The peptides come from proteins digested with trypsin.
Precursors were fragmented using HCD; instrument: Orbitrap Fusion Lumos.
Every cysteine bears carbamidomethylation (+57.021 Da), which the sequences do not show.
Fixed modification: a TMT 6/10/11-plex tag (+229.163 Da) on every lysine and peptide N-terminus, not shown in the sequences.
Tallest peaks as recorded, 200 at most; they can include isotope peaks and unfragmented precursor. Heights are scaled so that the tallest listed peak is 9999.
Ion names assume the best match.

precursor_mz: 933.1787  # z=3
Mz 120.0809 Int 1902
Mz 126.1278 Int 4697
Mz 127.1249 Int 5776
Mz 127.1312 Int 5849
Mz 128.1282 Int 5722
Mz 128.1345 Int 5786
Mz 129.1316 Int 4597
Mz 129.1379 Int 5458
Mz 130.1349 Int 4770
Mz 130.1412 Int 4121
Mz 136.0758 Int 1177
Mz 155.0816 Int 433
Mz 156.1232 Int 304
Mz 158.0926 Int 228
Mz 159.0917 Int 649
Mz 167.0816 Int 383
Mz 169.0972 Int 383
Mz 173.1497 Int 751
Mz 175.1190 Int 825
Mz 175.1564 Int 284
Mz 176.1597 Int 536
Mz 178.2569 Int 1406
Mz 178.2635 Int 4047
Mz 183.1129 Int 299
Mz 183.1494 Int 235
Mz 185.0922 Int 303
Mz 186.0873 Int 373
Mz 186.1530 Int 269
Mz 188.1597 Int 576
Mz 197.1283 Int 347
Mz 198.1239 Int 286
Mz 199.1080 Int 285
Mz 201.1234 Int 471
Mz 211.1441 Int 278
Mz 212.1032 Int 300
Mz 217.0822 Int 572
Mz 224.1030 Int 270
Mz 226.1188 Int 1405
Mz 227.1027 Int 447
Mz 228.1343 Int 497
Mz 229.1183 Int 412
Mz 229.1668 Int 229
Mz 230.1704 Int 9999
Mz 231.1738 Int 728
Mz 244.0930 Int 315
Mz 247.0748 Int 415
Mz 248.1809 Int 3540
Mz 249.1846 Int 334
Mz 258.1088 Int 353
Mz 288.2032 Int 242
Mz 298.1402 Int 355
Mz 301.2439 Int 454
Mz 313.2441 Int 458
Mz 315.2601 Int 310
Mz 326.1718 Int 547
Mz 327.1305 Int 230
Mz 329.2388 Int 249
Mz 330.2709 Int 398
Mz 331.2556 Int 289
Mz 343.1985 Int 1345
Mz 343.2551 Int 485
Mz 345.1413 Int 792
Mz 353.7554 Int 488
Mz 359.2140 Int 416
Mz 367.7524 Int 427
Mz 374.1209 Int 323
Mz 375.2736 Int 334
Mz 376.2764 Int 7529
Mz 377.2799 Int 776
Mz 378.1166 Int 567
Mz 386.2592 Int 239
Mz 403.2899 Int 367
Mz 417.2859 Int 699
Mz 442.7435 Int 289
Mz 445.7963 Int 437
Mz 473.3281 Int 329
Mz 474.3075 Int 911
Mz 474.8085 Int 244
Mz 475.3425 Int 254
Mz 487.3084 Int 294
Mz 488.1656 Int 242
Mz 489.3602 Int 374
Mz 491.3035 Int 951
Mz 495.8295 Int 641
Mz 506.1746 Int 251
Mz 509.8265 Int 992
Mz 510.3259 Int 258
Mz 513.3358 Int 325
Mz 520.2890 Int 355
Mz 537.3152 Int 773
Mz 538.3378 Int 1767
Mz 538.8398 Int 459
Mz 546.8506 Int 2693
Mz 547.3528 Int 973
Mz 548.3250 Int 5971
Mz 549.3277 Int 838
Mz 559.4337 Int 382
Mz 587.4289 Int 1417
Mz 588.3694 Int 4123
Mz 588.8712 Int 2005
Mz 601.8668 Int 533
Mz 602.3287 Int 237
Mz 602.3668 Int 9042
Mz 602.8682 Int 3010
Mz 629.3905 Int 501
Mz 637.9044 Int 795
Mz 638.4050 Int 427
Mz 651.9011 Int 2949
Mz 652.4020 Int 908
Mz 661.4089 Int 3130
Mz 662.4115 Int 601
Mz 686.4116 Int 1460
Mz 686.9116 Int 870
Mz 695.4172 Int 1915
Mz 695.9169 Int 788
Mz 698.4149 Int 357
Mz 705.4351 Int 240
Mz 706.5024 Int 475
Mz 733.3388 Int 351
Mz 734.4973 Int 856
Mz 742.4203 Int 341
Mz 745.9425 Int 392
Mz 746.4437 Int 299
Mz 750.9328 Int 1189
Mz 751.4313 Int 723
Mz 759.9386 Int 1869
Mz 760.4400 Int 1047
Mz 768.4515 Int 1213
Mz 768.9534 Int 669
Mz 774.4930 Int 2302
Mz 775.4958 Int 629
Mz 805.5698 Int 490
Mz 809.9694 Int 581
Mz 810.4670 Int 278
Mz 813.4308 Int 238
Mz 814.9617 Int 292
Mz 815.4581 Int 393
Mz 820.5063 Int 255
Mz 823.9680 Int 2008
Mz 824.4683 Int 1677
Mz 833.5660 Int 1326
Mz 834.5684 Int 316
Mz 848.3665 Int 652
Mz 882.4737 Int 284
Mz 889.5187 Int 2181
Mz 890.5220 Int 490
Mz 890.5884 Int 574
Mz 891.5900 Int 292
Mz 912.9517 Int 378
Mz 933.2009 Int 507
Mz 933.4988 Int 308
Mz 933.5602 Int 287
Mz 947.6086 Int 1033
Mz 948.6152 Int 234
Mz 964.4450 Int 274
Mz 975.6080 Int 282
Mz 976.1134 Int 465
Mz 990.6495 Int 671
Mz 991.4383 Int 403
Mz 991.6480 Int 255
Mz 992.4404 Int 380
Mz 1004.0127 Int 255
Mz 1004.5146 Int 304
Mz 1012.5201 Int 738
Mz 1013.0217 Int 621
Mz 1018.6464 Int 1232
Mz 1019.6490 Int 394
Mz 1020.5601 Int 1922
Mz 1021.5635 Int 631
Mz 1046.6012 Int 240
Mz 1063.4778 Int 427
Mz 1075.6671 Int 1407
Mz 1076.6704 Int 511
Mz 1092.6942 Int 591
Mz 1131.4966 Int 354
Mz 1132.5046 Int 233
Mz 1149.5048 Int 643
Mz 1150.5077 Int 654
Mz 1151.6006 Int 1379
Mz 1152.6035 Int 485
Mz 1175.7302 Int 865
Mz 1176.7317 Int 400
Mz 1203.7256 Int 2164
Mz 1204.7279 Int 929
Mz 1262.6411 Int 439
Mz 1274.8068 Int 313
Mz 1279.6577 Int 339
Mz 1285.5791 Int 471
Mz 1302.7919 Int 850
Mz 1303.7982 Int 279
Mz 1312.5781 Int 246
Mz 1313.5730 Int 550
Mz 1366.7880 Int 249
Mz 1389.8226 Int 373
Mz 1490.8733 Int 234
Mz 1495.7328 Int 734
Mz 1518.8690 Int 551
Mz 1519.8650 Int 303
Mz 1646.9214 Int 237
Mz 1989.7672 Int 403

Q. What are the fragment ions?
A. 120.0809 = imm(F) | 126.1278 = reporter | 127.1249 = reporter | 127.1312 = reporter | 128.1282 = reporter | 128.1345 = reporter | 129.1316 = reporter | 129.1379 = reporter | 130.1349 = reporter | 130.1412 = reporter | 158.0926 = internal-GQ-CO | 186.0873 = internal-GQ | 201.1234 = internal-DL-CO | 217.0822 = internal-SE | 228.1343 = internal-QV | 229.1183 = internal-DL | 230.1704 = intact tag | 231.1738 = intact tag iso1 | 247.0748 = internal-MD | 258.1088 = internal-EQ | 327.1305 = internal-SEQ-H2O | 345.1413 = internal-SEQ | 367.7524 = b2^2 | 376.2764 = y1 | 377.2799 = y1 iso1 | 378.1166 = internal-MMD | 417.2859 = b3^2 | 445.7963 = b4^2 | 474.3075 = b5^2 | 474.8085 = b5^2 iso1 | 491.3035 = y2 | 506.1746 = internal-QMMD | 509.8265 = b6^2 | 510.3259 = b6^2 iso1 | 538.3378 = b7^2 | 538.8398 = b7^2 iso1 | 548.3250 = y3 | 549.3277 = y3 iso1 | 559.4337 = a1 | 587.4289 = b1 | 602.3668 = b8^2 | 602.8682 = b8^2 iso1 | 651.9011 = b9^2 | 652.4020 = b9^2 iso1 | 661.4089 = y4 | 662.4115 = y4 iso1 | 686.4116 = b10-H2O^2 | 686.9116 = b10-H2O^2 iso1 | 695.4172 = b10^2 | 695.9169 = b10^2 iso1 | 706.5024 = a2 | 734.4973 = b2 | 750.9328 = b11-H2O^2 | 751.4313 = b11-H2O^2 iso1 | 759.9386 = b11^2 | 760.4400 = b11^2 iso1 | 774.4930 = y5 | 775.4958 = y5 iso1 | 805.5698 = a3 | 814.9617 = b12-H2O^2 | 815.4581 = b12-NH3^2 | 823.9680 = b12^2 | 824.4683 = b12^2 iso1 | 833.5660 = b3 | 834.5684 = b3 iso1 | 889.5187 = y6 | 890.5220 = y6 iso1 | 890.5884 = b4 | 891.5900 = b4 iso1 | 947.6086 = b5 | 948.6152 = b5 iso1 | 990.6495 = a6 | 991.6480 = a6 iso1 | 1004.0127 = b15-NH3^2 | 1004.5146 = b15-NH3^2 iso1 | 1012.5201 = b15^2 | 1013.0217 = b15^2 iso1 | 1018.6464 = b6 | 1019.6490 = b6 iso1 | 1020.5601 = y7 | 1021.5635 = y7 iso1 | 1075.6671 = b7 | 1076.6704 = b7 iso1 | 1151.6006 = y8 | 1152.6035 = y8 iso1 | 1175.7302 = a8 | 1176.7317 = a8 iso1 | 1203.7256 = b8 | 1204.7279 = b8 iso1 | 1262.6411 = y9-NH3 | 1274.8068 = a9 | 1279.6577 = y9 | 1302.7919 = b9 | 1303.7982 = b9 iso1 | 1389.8226 = b10 | 1490.8733 = a11 | 1495.7328 = y11 | 1518.8690 = b11 | 1519.8650 = b11 iso1 | 1646.9214 = b12

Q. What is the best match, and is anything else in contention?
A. KFVGGAGQVSEQMMDLLGDK
Confidence in the match: near certain

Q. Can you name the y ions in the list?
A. y1, y2, y3, y4, y5, y6, y7, y8, y9 and y11.

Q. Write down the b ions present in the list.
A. b1, b2, b3, b4, b5, b6, b7, b8, b9, b10, b11, b12 and b15.

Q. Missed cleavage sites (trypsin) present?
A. 1: after K1.

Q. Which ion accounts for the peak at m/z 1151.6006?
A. m/z 1151.6006 corresponds to y8, i.e. the last 8 residues (MMDLLGDK), charge 1+.